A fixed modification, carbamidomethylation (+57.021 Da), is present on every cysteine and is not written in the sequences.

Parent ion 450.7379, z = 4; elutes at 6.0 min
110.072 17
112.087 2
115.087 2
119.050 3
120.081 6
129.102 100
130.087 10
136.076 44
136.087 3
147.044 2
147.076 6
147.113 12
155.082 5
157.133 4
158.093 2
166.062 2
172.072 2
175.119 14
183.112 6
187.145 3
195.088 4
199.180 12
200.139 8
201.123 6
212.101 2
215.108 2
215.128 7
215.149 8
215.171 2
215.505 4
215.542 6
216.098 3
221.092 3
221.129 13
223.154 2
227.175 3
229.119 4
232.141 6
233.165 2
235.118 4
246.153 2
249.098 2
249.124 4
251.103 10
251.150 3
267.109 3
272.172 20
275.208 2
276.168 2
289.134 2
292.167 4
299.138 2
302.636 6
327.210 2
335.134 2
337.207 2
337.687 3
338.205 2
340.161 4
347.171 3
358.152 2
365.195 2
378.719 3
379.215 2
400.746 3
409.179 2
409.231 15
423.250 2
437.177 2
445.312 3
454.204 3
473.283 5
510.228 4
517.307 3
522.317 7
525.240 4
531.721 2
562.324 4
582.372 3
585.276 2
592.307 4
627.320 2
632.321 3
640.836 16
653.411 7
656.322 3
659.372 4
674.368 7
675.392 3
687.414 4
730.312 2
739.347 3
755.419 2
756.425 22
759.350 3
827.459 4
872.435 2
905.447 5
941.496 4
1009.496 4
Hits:
  IDYKPGGQNAPHIHPR, 99%
PTMs: none
Chemical formula: C80H122N26O22
Calculated mass: 1798.9227 Da
Precursor mass error: -0.1 ppm
Species: Brachypodium distachyon
Fragment assignments: imm H at 110.072, imm R-NH3 at 112.087, imm Y at 136.076, y1-NH3 at 158.093, y1 at 175.119, a2 at 201.123, b2 at 229.119, y2 at 272.172, PGGQ internal at 340.161, y6(2+) at 378.719, y3 at 409.231, PGGQN internal at 454.204, y4 at 522.317, PGGQNA internal at 525.240, y11(2+) at 592.307, y12-NH3(2+) at 632.321, y12(2+) at 640.836, y5 at 659.372, y6 at 756.425, y7 at 827.459, y8 at 941.496

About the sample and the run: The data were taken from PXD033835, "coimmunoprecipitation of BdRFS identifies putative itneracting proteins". The sample derives from Brachypodium distachyon. The sample: material: leaf; health: healthy; extract: co-immunoprecipitation eluate, in-gel trypsin digest. For digestion, trypsin was used. Run on Q Exactive HF, fragmented with HCD.